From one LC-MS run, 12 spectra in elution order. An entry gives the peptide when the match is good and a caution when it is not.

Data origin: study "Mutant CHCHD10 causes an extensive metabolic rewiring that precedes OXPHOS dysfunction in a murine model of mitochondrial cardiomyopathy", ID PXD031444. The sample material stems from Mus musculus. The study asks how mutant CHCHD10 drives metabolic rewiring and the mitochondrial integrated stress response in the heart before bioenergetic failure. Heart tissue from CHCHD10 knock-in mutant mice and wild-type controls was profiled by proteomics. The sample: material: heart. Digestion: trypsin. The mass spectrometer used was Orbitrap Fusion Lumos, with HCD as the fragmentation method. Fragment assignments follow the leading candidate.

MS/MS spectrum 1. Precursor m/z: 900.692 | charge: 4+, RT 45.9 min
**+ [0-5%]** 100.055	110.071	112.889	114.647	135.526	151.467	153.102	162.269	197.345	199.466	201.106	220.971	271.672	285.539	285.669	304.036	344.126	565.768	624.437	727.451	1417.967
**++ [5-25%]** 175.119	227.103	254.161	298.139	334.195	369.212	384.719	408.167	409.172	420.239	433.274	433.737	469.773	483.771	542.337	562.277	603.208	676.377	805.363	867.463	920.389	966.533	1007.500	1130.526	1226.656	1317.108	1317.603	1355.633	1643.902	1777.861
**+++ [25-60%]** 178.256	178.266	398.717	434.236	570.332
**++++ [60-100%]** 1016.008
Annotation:
m/z 175.12: y1 +R
m/z 562.28: y4 +C(+57.02)IN
m/z 805.36: y6 +QD
m/z 920.39: y7 +D
m/z 1130.53: y9 +PL
m/z 565.77: y9 2+
m/z 1355.63: y11 +PQ
m/z 1777.86: y15
m/z 1016.01: y17 2+ +PR
m/z 1317.11: y23 2+
m/z 433.27: b1 +(+304.21)-Q
m/z 570.33: b2 +H
m/z 285.67: b2 2+
m/z 334.20: b3 2+ +P
m/z 398.72: b4 2+ +E
m/z 867.46: b5 +A
m/z 434.24: b5 2+
m/z 966.53: b6 +V
m/z 483.77: b6 2+
m/z 1007.50: y17-NH3 2+
m/z 542.34: a2
m/z 227.10: internal PE
m/z 254.16: internal PR
m/z 298.14: internal PEA
m/z 344.13: internal PMD
m/z 603.21: internal PMDSGD
m/z 676.38: internal PRPVPE
m/z 110.07: H immonium
m/z 1317.60: y23 2+ isotope
Potential peptides:
* (+304.21)-QHPEAVPMDSGDPRPVPEPQPLDQDC(+57.02)INR via the M+1 peak, probability 0.99
Cleavages seen: 14 of 28; Neutral mass: 3598.739 Da (M+1 peak)

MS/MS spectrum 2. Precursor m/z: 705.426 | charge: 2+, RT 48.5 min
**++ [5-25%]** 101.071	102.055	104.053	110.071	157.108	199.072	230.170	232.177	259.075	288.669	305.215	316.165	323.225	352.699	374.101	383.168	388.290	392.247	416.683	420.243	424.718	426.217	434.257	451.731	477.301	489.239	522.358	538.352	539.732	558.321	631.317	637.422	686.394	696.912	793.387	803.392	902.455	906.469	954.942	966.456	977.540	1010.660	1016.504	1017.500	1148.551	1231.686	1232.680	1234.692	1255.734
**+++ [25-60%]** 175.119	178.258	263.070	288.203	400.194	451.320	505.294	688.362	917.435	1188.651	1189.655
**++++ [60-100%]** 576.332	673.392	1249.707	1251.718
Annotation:
m/z 451.32: y1 +K(+304.21)
m/z 538.35: y2 +S
m/z 637.42: y3 +V
m/z 1010.66: y6 +LFI
m/z 400.19: b3 +RQD
m/z 383.17: b3-NH3
m/z 696.91: precursor-NH3 2+
m/z 101.07: Q immonium
m/z 305.22: intact tag
Potential peptides:
* RQDLFIVSK(+304.21), probability 0.60
Neutral mass: 1408.837 Da

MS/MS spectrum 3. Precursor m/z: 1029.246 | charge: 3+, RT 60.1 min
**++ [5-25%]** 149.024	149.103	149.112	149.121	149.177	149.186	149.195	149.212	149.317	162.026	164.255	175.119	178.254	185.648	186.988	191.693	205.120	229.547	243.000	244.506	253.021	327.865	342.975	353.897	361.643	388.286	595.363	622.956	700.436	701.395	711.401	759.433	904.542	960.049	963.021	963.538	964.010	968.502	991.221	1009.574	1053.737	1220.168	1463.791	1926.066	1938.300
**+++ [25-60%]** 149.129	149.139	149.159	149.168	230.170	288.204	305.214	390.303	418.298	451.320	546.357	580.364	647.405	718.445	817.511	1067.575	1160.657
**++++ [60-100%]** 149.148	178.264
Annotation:
m/z 451.32: y1 +K(+304.21)
m/z 580.36: y2 +E
m/z 711.40: y3 +M
m/z 968.50: y5 +EQ
m/z 1067.58: y6 +V
m/z 418.30: b1 +(+304.21)-L
m/z 546.36: b2 +Q
m/z 647.41: b3 +T
m/z 718.45: b4 +A
m/z 817.51: b5 +V
m/z 904.54: b6 +S
m/z 1160.66: b8 +QQ
m/z 960.05: b12 2+
m/z 1009.57: b13 2+ +V
m/z 700.44: b4-H2O
m/z 390.30: a1
m/z 759.43: internal PNK(+304.21)D
m/z 305.21: intact tag
Potential peptides:
* (+304.21)-LQTAVSQQPNK(+304.21)DVVEQMEK(+304.21) via the M+1 peak, probability 0.99
Cleavages seen: 13 of 18; Neutral mass: 3084.716 Da (M+1 peak)

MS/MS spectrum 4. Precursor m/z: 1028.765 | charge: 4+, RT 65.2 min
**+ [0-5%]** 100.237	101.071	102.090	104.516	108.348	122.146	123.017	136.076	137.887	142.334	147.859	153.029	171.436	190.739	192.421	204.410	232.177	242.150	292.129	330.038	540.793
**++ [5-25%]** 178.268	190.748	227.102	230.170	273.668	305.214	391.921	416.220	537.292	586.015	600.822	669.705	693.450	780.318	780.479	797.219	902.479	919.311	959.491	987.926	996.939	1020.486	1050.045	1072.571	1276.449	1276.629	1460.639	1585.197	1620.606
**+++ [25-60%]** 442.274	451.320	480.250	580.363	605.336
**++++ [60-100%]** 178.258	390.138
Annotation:
m/z 451.32: y1 +K(+304.21)
m/z 580.36: y2 +E
m/z 693.45: y3 +L
m/z 780.48: y4 +S
m/z 1050.05: y16 2+
m/z 442.27: b1 +(+304.21)-H
m/z 605.34: b2 +Y
m/z 416.22: b4 2+ +PE
m/z 959.49: b6 +AG
m/z 480.25: b6 2+
m/z 1072.57: b7 +I
m/z 600.82: b8 2+ +Q
m/z 242.15: internal AGI
m/z 292.13: internal FSG
m/z 101.07: Q immonium
m/z 136.08: Y immonium
m/z 305.21: intact tag
Potential peptides:
* (+304.21)-HYPEAGIQYSSTTTGDGRPLDIEFSGSC(+57.02)SLEK(+304.21) via the M+1 peak, probability 0.90
Cleavages seen: 11 of 31; Neutral mass: 4111.031 Da (M+1 peak)

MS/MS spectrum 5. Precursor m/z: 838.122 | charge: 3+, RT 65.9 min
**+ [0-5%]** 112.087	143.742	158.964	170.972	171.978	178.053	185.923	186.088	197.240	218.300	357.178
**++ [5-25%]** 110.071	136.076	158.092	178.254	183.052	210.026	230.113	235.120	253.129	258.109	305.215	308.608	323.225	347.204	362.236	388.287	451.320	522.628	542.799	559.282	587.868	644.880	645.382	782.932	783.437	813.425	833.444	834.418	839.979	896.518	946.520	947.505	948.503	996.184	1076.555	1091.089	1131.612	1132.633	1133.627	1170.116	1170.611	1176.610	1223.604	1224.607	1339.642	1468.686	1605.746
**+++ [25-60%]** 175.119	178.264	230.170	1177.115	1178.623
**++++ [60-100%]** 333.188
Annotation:
m/z 175.12: y1 +R
m/z 333.19: y3 +GT
m/z 834.42: y7
m/z 947.51: y8 +L
m/z 1076.56: y9 +E
m/z 1223.60: y10 +F
m/z 362.24: b1 +(+304.21)-G
m/z 644.88: b6 2+
m/z 782.93: b8 2+ +FE
m/z 158.09: y1-NH3
m/z 110.07: H immonium
m/z 112.09: R-NH3 immonium
m/z 305.22: intact tag
m/z 645.38: b6 2+ isotope
m/z 783.44: b8 2+ isotope
m/z 948.50: y8 isotope
m/z 1224.61: y10 isotope
Potential peptides:
* (+304.21)-GLK(+304.21)HEDFELLC(+57.02)LDGTR via the M+1 peak, probability 0.90
Cleavages seen: 7 of 15; Neutral mass: 2511.344 Da (M+1 peak)

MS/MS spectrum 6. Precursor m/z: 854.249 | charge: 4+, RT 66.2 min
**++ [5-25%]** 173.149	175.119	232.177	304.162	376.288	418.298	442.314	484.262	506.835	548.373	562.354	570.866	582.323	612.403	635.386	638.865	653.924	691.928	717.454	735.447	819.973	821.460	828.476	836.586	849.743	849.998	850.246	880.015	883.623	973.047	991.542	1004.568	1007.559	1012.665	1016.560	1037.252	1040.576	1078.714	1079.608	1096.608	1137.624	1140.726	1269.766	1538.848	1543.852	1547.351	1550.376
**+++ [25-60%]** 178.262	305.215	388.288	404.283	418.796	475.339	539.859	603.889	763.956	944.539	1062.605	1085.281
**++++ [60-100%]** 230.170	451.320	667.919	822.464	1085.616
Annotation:
m/z 451.32: y1 +K(+304.21)
m/z 883.62: y2 +K(+304.21)
m/z 442.31: y2 2+
m/z 1012.67: y3 +E
m/z 506.84: y3 2+
m/z 1140.73: y4 +Q
m/z 570.87: y4 2+
m/z 1269.77: y5 +E
m/z 635.39: y5 2+
m/z 691.93: y6 2+ +L
m/z 735.45: y7 2+ +S
m/z 763.96: y8 2+ +G
m/z 828.48: y9 2+ +E
m/z 1040.58: y13 2+
m/z 404.28: b1 +(+304.21)-V
m/z 836.59: b2 +K(+304.21)
m/z 418.80: b2 2+
m/z 475.34: b3 2+ +L
m/z 1078.71: b4 +E
m/z 539.86: b4 2+
m/z 603.89: b5 2+ +Q
m/z 667.92: b6 2+ +Q
m/z 717.45: b7 2+ +V
m/z 880.02: b10 2+ +D(-18.01)DL
m/z 944.54: b11 2+ +E
m/z 973.05: b12 2+ +G
m/z 1016.56: b13 2+ +S
m/z 1137.62: b15 2+ +LE
m/z 562.35: y4-NH3 2+
m/z 1007.56: b13-H2O 2+
m/z 376.29: a1
m/z 849.74: precursor-H2O 4+
m/z 850.00: precursor-NH3 4+
m/z 305.22: intact tag
m/z 850.25: precursor-NH3 4+ isotope
Potential peptides:
* (+304.21)-VK(+304.21)LEQQVD(-18.01)DLEGSLEQEK(+304.21)K(+304.21), probability 0.45
* (+304.21)-VK(+304.21)LEQQVDD(-18.01)LEGSLEQEK(+304.21)K(+304.21), probability 0.45
Too few site-determining ions to place the modification firmly.
Neutral mass: 3412.967 Da

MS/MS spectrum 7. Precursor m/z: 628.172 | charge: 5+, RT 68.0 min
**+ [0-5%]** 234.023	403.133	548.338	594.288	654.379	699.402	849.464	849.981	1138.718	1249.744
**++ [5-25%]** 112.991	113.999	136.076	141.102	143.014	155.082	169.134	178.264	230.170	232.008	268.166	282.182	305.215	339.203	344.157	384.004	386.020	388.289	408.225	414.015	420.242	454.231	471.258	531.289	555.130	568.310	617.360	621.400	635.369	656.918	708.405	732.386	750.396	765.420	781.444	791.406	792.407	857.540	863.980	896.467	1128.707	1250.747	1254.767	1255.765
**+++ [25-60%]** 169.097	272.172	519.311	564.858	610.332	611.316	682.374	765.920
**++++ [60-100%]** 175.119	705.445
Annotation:
m/z 175.12: y1 +R
m/z 272.17: y2 +P
m/z 1128.71: y7
m/z 564.86: y7 2+
m/z 621.40: y8 2+ +L
m/z 656.92: y9 2+ +A
m/z 705.45: y10 2+ +P
m/z 420.24: b1 +(+304.21)-D
m/z 519.31: b2 +V
m/z 682.37: b3 +Y
m/z 781.44: b4 +V
m/z 896.47: b5 +D
m/z 708.41: b7 2+ +SK(+304.21)
m/z 765.92: b8 2+ +D
m/z 863.98: b10 2+ +PV
m/z 699.40: b7-H2O 2+
m/z 654.38: a3
m/z 141.10: internal PA-CO
m/z 169.10: internal PA
m/z 268.17: internal VPA
m/z 282.18: internal PAL
m/z 548.34: internal K(+304.21)D
m/z 617.36: internal DSK(+304.21)-H2O
m/z 635.37: internal DSK(+304.21)
m/z 750.40: internal DSK(+304.21)D
m/z 857.54: internal PVK(+304.21)VE
m/z 136.08: Y immonium
m/z 305.22: intact tag
Potential peptides:
* (+304.21)-DVYVDSK(+304.21)DPVPALPVK(+304.21)VEPR via the M+1 peak, probability 0.99
Cleavages seen: 13 of 19; Neutral mass: 3135.824 Da (M+1 peak)

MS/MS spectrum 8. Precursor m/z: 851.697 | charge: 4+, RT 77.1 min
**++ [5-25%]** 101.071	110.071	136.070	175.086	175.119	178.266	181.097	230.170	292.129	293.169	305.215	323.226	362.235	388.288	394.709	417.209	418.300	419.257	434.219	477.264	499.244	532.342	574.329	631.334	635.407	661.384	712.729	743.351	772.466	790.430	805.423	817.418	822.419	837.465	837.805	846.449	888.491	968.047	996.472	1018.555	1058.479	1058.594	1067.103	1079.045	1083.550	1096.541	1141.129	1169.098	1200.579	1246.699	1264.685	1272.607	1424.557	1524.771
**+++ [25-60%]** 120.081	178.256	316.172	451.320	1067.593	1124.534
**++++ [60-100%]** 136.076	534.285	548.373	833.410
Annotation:
m/z 451.32: y1 +K(+304.21)
m/z 548.37: y2 +P
m/z 635.41: y3 +S
m/z 772.47: y4 +H
m/z 574.33: y7 2+ +FID
m/z 968.05: y11 2+
m/z 1018.56: y12 2+ +T
m/z 1067.10: y13 2+ +P
m/z 362.24: b1 +(+304.21)-G
m/z 477.26: b2 +D
m/z 534.29: b3 +G
m/z 631.33: b4 +P
m/z 833.41: b5 +W(+15.99)
m/z 996.47: b6 +Y
m/z 1124.53: b7 +Q
m/z 1058.59: y13-NH3 2+
m/z 805.42: a5
m/z 1096.54: a7
m/z 292.13: internal YQ
m/z 101.07: Q immonium
m/z 110.07: H immonium
m/z 120.08: F immonium
m/z 136.08: Y immonium
m/z 305.22: intact tag
Potential peptides:
* (+304.21)-GDGPW(+15.99)YQFPTPEK(+304.21)EFIDHSPK(+304.21), probability 0.75
Neutral mass: 3402.759 Da

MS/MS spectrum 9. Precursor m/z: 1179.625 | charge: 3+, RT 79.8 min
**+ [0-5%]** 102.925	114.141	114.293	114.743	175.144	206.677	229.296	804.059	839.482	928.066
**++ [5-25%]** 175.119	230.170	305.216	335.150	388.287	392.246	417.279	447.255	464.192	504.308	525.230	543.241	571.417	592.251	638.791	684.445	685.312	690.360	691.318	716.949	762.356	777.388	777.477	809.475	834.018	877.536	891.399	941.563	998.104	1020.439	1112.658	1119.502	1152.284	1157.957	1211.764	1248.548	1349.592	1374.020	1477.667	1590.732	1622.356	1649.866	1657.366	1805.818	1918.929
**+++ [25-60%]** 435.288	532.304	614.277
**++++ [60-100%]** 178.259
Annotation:
m/z 175.12: y1 +R
m/z 335.15: y2 +C(+57.02)
m/z 464.19: y3 +E
m/z 592.25: y4 +Q
m/z 691.32: y5 +V
m/z 762.36: y6 +A
m/z 891.40: y7 +E
m/z 1020.44: y8 +E
m/z 1119.50: y9 +V
m/z 1248.55: y10 +E
m/z 1349.59: y11 +T
m/z 1477.67: y12 +Q
m/z 1590.73: y13 +L
m/z 1805.82: y15 +SQ
m/z 1918.93: y16 +L
m/z 809.48: b6 2+
m/z 1157.96: precursor-CH4SO 3+
m/z 305.22: intact tag
Potential peptides:
* (+304.21)-K(+304.21)K(+304.21)M(+15.99)DADLSQLQTEVEEAVQEC(+57.02)R via the M+1 peak, probability 0.99
Cleavages seen: 15 of 21; Neutral mass: 3535.853 Da (M+1 peak)

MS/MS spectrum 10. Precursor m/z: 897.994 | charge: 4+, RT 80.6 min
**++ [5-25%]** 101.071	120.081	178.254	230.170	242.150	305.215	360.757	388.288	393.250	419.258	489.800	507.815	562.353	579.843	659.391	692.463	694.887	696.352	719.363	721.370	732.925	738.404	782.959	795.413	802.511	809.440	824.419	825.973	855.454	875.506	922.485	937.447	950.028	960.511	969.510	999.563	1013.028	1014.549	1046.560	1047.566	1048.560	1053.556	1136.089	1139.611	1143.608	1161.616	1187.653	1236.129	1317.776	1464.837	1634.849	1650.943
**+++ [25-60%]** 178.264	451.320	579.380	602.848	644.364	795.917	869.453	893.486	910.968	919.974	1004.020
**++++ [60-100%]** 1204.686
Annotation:
m/z 451.32: y1 +K(+304.21)
m/z 360.76: y3 2+ +LR
m/z 489.80: y5 2+ +EE
m/z 1204.69: y7 +PE
m/z 602.85: y7 2+
m/z 1317.78: y8 +I
m/z 659.39: y8 2+
m/z 1464.84: y9 +F
m/z 732.93: y9 2+
m/z 1650.94: y11 +SV
m/z 825.97: y11 2+
m/z 875.51: y12 2+ +V
m/z 999.56: y14 2+ +FT
m/z 419.26: b1 +(+304.21)-N
m/z 507.82: b3 2+ +K(+304.21)Y
m/z 579.84: b5 2+ +GS
m/z 644.36: b6 2+ +E
m/z 694.89: b7 2+ +T
m/z 738.40: b8 2+ +S
m/z 795.92: b9 2+ +D
m/z 869.45: b10 2+ +F
m/z 919.97: b11 2+ +T
m/z 969.51: b12 2+ +V
m/z 1013.03: b13 2+ +S
m/z 1136.09: b15 2+ +VF
m/z 1187.65: y7-NH3
m/z 1048.56: y15-NH3 2+
m/z 910.97: b11-H2O 2+
m/z 960.51: b12-H2O 2+
m/z 1004.02: b13-H2O 2+
m/z 1053.56: b14-H2O 2+
m/z 893.49: precursor-NH3 4+
m/z 120.08: F immonium
m/z 305.22: intact tag
Potential peptides:
* (+304.21)-NK(+304.21)YGSETSDFTVSVFIPEEELRK(+304.21) via the M+1 peak, probability 0.99
Cleavages seen: 17 of 22; Neutral mass: 3587.947 Da (M+1 peak)

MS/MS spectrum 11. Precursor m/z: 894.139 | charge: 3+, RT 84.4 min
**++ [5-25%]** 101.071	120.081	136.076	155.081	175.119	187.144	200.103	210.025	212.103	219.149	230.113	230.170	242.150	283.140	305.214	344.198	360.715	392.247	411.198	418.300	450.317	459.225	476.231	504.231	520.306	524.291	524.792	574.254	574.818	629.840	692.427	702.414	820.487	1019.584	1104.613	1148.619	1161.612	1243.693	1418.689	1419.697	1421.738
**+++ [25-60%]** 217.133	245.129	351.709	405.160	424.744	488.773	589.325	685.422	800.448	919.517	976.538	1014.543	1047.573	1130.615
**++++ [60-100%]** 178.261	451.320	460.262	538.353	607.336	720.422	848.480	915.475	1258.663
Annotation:
m/z 451.32: y1 +K(+304.21)
m/z 538.35: y2 +S
m/z 685.42: y3 +F
m/z 800.45: y4 +D
m/z 915.48: y5 +D
m/z 1014.54: y6 +V
m/z 1161.61: y7 +F
m/z 1258.66: y8 +P
m/z 629.84: y8 2+
m/z 1418.69: y9 +C(+57.02)
m/z 392.25: b1 +(+304.21)-S
m/z 520.31: b2 +Q
m/z 607.34: b3 +S
m/z 720.42: b4 +L
m/z 848.48: b5 +Q
m/z 919.52: b6 +A
m/z 976.54: b7 +G
m/z 1047.57: b8 +A
m/z 1148.62: b9 +T
m/z 1421.74: b11 +IC(+57.02)
m/z 589.33: b3-H2O
m/z 702.41: b4-H2O
m/z 1130.62: b9-H2O
m/z 1243.69: b10-H2O
m/z 692.43: a4
m/z 820.49: a5
m/z 1019.58: a8
m/z 200.10: internal QA
m/z 212.10: internal GAT-H2O
m/z 217.13: internal PF-CO
m/z 230.11: internal GAT
m/z 242.15: internal LQ
m/z 245.13: internal PF
m/z 344.20: internal PFV
m/z 405.16: internal C(+57.02)PF
m/z 459.23: internal PFVD
m/z 504.23: internal C(+57.02)PFV
m/z 574.25: internal PFVDD
m/z 101.07: Q immonium
m/z 120.08: F immonium
m/z 305.21: intact tag
m/z 1419.70: y9 isotope
Potential peptides:
* (+304.21)-SQSLQAGATIC(+57.02)PFVDDFSK(+304.21) via the M+1 peak, probability 0.99
Cleavages seen: 18 of 18; Neutral mass: 2679.395 Da (M+1 peak)

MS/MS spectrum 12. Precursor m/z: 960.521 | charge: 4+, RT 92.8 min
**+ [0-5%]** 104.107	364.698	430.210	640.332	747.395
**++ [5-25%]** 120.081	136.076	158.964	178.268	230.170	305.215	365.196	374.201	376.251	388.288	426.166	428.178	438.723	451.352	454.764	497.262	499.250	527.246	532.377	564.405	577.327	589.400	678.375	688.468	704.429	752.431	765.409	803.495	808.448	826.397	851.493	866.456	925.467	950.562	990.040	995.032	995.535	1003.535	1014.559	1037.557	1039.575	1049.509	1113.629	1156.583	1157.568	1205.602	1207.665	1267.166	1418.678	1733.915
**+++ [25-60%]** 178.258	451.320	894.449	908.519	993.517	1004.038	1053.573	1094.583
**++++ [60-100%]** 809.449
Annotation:
m/z 451.32: y1 +K(+304.21)
m/z 752.43: y4 +D(-18.01)GF
m/z 809.45: y5 +G
m/z 908.52: y6 +V
m/z 454.76: y6 2+
m/z 1037.56: y7 +E
m/z 1094.58: y8 +G
m/z 1207.67: y9 +L
m/z 1733.92: y14
m/z 376.25: b1 +(+304.21)-A
m/z 577.33: b3 +SN
m/z 678.38: b4 +T
m/z 765.41: b5 +S
m/z 894.45: b6 +E
m/z 993.52: b7 +V
m/z 1156.58: b8 +Y
m/z 1418.68: b10 +FD
m/z 1004.04: b13 2+ +GVK(+304.21)
m/z 1053.57: b14 2+ +V
m/z 1267.17: b18 2+
m/z 747.40: b5-H2O
m/z 995.03: b13-H2O 2+
m/z 866.46: a6
m/z 426.17: internal YFD
m/z 428.18: internal PSEN
m/z 527.25: internal PSENV
m/z 532.38: internal VK(+304.21)
m/z 589.40: internal GVK(+304.21)
m/z 640.33: internal PSENVL
m/z 688.47: internal GVK(+304.21)V
m/z 704.43: internal DGVK(+304.21)
m/z 120.08: F immonium
m/z 136.08: Y immonium
m/z 305.22: intact tag
m/z 995.54: b13-H2O 2+ isotope
Potential peptides:
* (+304.21)-ASNTSEVYFDGVK(+304.21)VPSENVLGEVGD(-18.01)GFK(+304.21), probability 0.85
Cleavages seen: 18 of 27; Neutral mass: 3838.055 Da